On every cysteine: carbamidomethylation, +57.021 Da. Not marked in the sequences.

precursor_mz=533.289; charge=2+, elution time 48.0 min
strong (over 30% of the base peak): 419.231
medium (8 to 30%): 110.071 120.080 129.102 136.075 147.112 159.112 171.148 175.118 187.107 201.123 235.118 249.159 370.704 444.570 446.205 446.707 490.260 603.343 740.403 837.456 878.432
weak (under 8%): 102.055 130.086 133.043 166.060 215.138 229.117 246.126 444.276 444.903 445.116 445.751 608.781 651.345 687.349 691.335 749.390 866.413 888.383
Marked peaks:
175.12  y1
490.26  y4
603.34  y5
740.40  y6
370.70  y6(2+)
837.46  y7
419.23  y7(2+)
229.12  b2
201.12  a2
215.14  int(IT)
235.12  int(PH)
110.07  immonium H
Leading candidate: DLPHITVDR
How sure: 99%
Other candidates: none found
Elemental formula: C46H76N14O15 | Intensity explained: 54% | Backbone bonds with an ion: 5 of 8 | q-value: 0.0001 | Protein's organism: Homo sapiens | Observed mass: 1064.563 Da | Order not fixed by the main ion series: D1-L2, T6-D8

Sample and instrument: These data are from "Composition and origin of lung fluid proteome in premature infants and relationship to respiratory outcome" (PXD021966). This sample is of Homo sapiens origin. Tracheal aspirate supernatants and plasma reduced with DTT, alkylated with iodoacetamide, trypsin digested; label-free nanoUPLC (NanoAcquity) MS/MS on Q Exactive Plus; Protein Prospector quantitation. Sample conditions: material: tracheal aspirate; clinical group: intubated premature infant with lung injury. Proteolysis: trypsin. Fragmentation by HCD.